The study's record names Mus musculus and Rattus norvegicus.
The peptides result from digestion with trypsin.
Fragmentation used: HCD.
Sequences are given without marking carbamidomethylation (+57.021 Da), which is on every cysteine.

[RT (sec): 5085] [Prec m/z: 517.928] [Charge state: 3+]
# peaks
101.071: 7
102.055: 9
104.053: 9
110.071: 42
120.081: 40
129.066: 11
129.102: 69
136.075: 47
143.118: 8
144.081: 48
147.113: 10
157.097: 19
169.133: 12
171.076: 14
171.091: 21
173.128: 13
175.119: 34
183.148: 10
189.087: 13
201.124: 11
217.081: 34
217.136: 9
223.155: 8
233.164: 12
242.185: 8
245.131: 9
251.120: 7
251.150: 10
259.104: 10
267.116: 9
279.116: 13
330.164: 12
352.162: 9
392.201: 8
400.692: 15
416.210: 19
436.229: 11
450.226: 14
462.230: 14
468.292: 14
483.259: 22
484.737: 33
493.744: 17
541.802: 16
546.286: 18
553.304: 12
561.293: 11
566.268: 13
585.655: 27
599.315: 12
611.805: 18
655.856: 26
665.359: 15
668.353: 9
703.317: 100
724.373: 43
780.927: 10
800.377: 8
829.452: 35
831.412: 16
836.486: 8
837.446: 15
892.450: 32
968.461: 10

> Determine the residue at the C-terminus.
Arginine, i.e. R.

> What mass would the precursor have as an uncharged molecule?
Mass (neutral) 1550.762 Da, computed as (m/z − 1.00728) × 3.

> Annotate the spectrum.
Imm-M	104.053
Imm-F	120.081
y1	175.119
a2	189.087
b2	217.081
b3	330.164
y6++	352.162
LMF internal	392.201
y7++	416.210
y9++	546.286
y10++	611.805
y11++	668.353
y6	703.317
y7	831.412

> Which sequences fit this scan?
TDLMFLKPCSPSR
P(correct): 99%